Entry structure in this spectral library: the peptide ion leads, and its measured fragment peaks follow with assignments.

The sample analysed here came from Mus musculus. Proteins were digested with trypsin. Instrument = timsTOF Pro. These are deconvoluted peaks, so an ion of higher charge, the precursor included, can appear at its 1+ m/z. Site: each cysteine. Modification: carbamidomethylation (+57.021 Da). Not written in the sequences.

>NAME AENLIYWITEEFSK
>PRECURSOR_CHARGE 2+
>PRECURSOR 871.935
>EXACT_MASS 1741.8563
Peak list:
MZ=1743.866 | relInt=10
MZ=1503.684 | relInt=6
MZ=1315.651 | relInt=8 | assignment=y10
MZ=1202.573 | relInt=100 | assignment=y9
MZ=1041.523 | relInt=7
MZ=1039.504 | relInt=72 | assignment=y8
MZ=862.435 | relInt=6
MZ=854.437 | relInt=31
MZ=853.422 | relInt=20 | assignment=y7
MZ=845.404 | relInt=6
MZ=835.415 | relInt=9 | assignment=y7-H2O
MZ=822.369 | relInt=17
MZ=740.344 | relInt=65 | assignment=y6
MZ=706.312 | relInt=6
MZ=705.370 | relInt=8
MZ=687.409 | relInt=6
MZ=687.330 | relInt=13 | assignment=b6-NH3
MZ=676.363 | relInt=10
MZ=639.297 | relInt=12 | assignment=y5
MZ=617.310 | relInt=8
MZ=591.272 | relInt=18
MZ=547.264 | relInt=7
MZ=541.297 | relInt=14 | assignment=b5
MZ=530.260 | relInt=7 | assignment=internal WITE
MZ=525.272 | relInt=8
MZ=513.300 | relInt=12 | assignment=a5
MZ=510.256 | relInt=14 | assignment=y4
MZ=496.274 | relInt=16
MZ=464.239 | relInt=9
MZ=462.230 | relInt=6
MZ=428.211 | relInt=56 | assignment=b4
MZ=413.256 | relInt=6
MZ=400.217 | relInt=51 | assignment=a4
MZ=394.162 | relInt=9
MZ=384.191 | relInt=9
MZ=383.188 | relInt=6
MZ=381.211 | relInt=22 | assignment=y3
MZ=351.149 | relInt=12
MZ=341.211 | relInt=6
MZ=315.127 | relInt=69 | assignment=b3
Match confidence: very high, 99%